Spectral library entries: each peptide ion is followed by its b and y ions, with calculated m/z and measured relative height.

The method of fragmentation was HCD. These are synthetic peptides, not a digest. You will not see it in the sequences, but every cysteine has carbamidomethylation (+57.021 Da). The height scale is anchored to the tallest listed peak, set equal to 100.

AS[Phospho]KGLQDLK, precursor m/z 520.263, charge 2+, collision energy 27
147.1128 / 20.0 = y1+
260.1969 / 100.0 = y2+
375.2238 / 6.0 = y3+
401.2451 / 4.0 = y7++
503.2824 / 4.0 = y4+
616.3665 / 5.0 = y5+
673.3879 / 50.0 = y6+
801.4828 / 2.0 = y7+

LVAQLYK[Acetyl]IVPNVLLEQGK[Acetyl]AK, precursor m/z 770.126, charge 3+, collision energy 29
147.1128 / 9.0 = y1+
213.1598 / 15.0 = b2+
218.1499 / 10.0 = y2+
284.1969 / 13.0 = b3+
408.2347 / 4.0 = y7++
412.2554 / 4.0 = b4+
429.7578 / 34.0 = b7++
445.2769 / 25.0 = y4+
464.7767 / 3.0 = y8++
486.2999 / 4.0 = b8++
525.3395 / 11.0 = b5+
573.3355 / 23.0 = y5+
619.8588 / 68.0 = y11++
669.3930 / 11.0 = y12++
688.4028 / 12.0 = b6+
690.9161 / 16.0 = b12++
702.3781 / 58.0 = y6+
815.4622 / 82.0 = y7+
858.5084 / 57.0 = b7+
928.5462 / 61.0 = y8+
971.5924 / 49.0 = b8+
1027.6146 / 14.0 = y9+
1070.6609 / 46.0 = b9+
1141.6576 / 14.0 = y10+
1238.7103 / 100.0 = y11+
1337.7787 / 4.0 = y12+

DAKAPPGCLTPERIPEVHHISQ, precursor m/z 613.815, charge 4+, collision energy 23
147.0764 / 16.0 = y1+
187.0713 / 2.0 = b2+
234.1084 / 6.0 = y2+
315.1663 / 4.0 = b3+
319.1689 / 2.0 = b7++
360.6930 / 4.0 = y6++
386.2034 / 12.0 = b4+
399.1842 / 18.0 = b8++
455.7262 / 9.0 = b9++
473.7407 / 4.0 = y8++
481.2564 / 14.0 = y12+++
483.2562 / 3.0 = b5+
484.2514 / 4.0 = y4+
506.2500 / 28.0 = b10++
514.9390 / 11.0 = y13+++
552.6337 / 4.0 = y14+++
580.3090 / 1.0 = b6+
605.9772 / 6.0 = y15+++
621.3104 / 3.0 = y5+
637.3304 / 7.0 = b7+
672.8546 / 2.0 = y11++
689.6862 / 16.0 = y18+++
697.3483 / 2.0 = b13++
702.6898 / 4.0 = b19+++
713.3652 / 9.0 = y19+++
720.3787 / 2.0 = y6+
721.3810 / 100.0 = y12++
740.3845 / 8.0 = b20+++
753.8903 / 4.0 = b14++
756.0635 / 3.0 = y20+++
769.3952 / 17.0 = b21+++
771.9048 / 43.0 = y13++
797.3610 / 17.0 = b8+
828.4468 / 17.0 = y14++
849.4213 / 2.0 = y7+
866.9380 / 3.0 = b16++
908.4622 / 2.0 = y15++
910.4451 / 6.0 = b9+
936.9729 / 3.0 = y16++
985.4993 / 2.0 = y17++
1011.4928 / 3.0 = b10+

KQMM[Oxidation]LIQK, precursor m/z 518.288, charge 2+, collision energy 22
147.1128 / 27.0 = y1+
257.1608 / 14.0 = b2+
275.1714 / 23.0 = y2+
381.2061 / 2.0 = b6++
388.2013 / 3.0 = b3+
388.2554 / 6.0 = y3+
445.2354 / 13.0 = b7++
454.2406 / 15.0 = y7++
501.3395 / 5.0 = y4+
535.2367 / 2.0 = b4+
648.3207 / 9.0 = b5+
761.4048 / 37.0 = b6+
779.4154 / 50.0 = y6+
889.4634 / 37.0 = b7+
907.4740 / 100.0 = y7+

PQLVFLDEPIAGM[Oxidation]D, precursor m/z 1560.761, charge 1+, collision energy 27
226.1186 / 19.0 = b2+
339.2027 / 22.0 = b3+
438.2711 / 23.0 = b4+
585.3395 / 18.0 = b5+
619.2756 / 100.0 = y6+
698.4236 / 19.0 = b6+
813.4505 / 39.0 = b7+
942.4931 / 53.0 = b8+
976.4292 / 11.0 = y9+
1152.6299 / 25.0 = b10+
1223.6670 / 24.0 = b11+

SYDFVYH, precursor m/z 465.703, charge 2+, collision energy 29
156.0768 / 100.0 = y1+
251.1026 / 36.0 = b2+
319.1401 / 95.0 = y2+
366.1296 / 11.0 = b3+
418.2085 / 11.0 = y3+
565.2769 / 31.0 = y4+
680.3038 / 99.0 = y5+

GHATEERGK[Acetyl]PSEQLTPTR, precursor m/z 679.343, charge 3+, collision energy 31
175.1190 / 1.0 = y1+
195.0876 / 36.0 = b2+
266.1248 / 10.0 = b3+
373.2194 / 4.0 = y3+
474.2671 / 4.0 = y4+
504.7465 / 6.0 = b9++
514.7722 / 2.0 = y9++
587.3511 / 2.0 = y5+
661.3102 / 2.0 = b12++
715.4097 / 4.0 = y6+
770.9075 / 9.0 = y13++
835.4288 / 6.0 = y14++
885.9527 / 36.0 = y15++
921.4713 / 100.0 = y16++
1008.4857 / 4.0 = b9+
1028.5371 / 9.0 = y9+

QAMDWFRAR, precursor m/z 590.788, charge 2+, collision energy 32
175.1190 / 20.0 = y1+
200.1030 / 11.0 = b2+
246.1561 / 8.0 = y2+
331.1435 / 4.0 = b3+
368.2061 / 100.0 = y5++
402.2572 / 2.0 = y3+
425.7196 / 5.0 = y6++
446.1704 / 4.0 = b4+
491.2398 / 7.0 = y7++
503.7318 / 2.0 = b8++
526.7584 / 8.0 = y8++
549.3256 / 2.0 = y4+
735.4049 / 14.0 = y5+
850.4318 / 5.0 = y6+
935.4193 / 4.0 = b7+
981.4724 / 6.0 = y7+
1006.4564 / 5.0 = b8+
1052.5094 / 3.0 = y8+

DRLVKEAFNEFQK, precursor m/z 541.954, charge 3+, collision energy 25
147.1128 / 50.0 = y1+
371.2163 / 50.0 = b6++
484.2878 / 100.0 = b4+

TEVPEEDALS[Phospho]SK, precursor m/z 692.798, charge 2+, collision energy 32
147.1128 / 3.0 = y1+
231.0975 / 100.0 = b2+
330.1660 / 57.0 = b3+
401.1432 / 2.0 = y3+
514.2272 / 3.0 = y4+
528.2183 / 10.0 = y9++
585.2643 / 3.0 = y5+
700.2913 / 3.0 = y6+
829.3339 / 2.0 = y7+
1055.4293 / 30.0 = y9+
1154.4977 / 3.0 = y10+

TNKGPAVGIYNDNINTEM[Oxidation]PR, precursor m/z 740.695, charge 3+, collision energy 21
272.1717 / 33.0 = y2+
344.1928 / 10.0 = b3+
363.2007 / 9.0 = b8++
419.2071 / 10.0 = y3+
548.2497 / 15.0 = y4+
610.2722 / 16.0 = y10++
615.8093 / 14.0 = b12++
649.2974 / 31.0 = y5+
668.3726 / 31.0 = b7+
672.8307 / 18.0 = b13++
691.8039 / 18.0 = y11++
725.3940 / 27.0 = b8+
729.3728 / 81.0 = b14++
763.3403 / 100.0 = y6+
838.4781 / 56.0 = b9+
876.4244 / 31.0 = y7+
901.4394 / 17.0 = b17++
938.9465 / 15.0 = y17++
990.4673 / 21.0 = y8+
1001.5414 / 15.0 = b10+
1105.4943 / 22.0 = y9+
1219.5372 / 29.0 = y10+

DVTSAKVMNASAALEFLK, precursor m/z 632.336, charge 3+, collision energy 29
147.1128 / 13.2 = y1+
215.1026 / 36.3 = b2+
260.1969 / 7.7 = y2+
316.1503 / 7.7 = b3+
407.2653 / 7.7 = y3+
473.7368 / 3.3 = b9++
509.2553 / 4.4 = b10++
536.3079 / 8.8 = y4+
552.7713 / 3.3 = b11++
602.3144 / 4.4 = b6+
649.3920 / 20.9 = y5+
701.3828 / 6.6 = b7+
711.3947 / 9.9 = y13++
720.4291 / 33.0 = y6+
746.9133 / 6.6 = y14++
790.4293 / 22.0 = y15++
791.4662 / 34.1 = y7+
840.9531 / 100.0 = y16++
878.4982 / 24.2 = y8+
949.5353 / 5.5 = y9+
1017.5034 / 4.4 = b10+
1063.5782 / 5.5 = y10+
1194.6188 / 8.8 = y11+
1293.6871 / 5.5 = y12+

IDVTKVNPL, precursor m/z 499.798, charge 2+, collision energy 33
132.1019 / 11.0 = y1+
229.1183 / 85.0 = b2+
229.1547 / 100.0 = y2+
328.1867 / 5.0 = b3+
343.1976 / 16.0 = y3+
429.2344 / 4.0 = b4+
442.2660 / 6.0 = y4+
443.2556 / 20.0 = y8++
570.3610 / 14.0 = y5+
656.3978 / 13.0 = b6+
671.4086 / 57.0 = y6+
770.4771 / 69.0 = y7+
885.5040 / 52.0 = y8+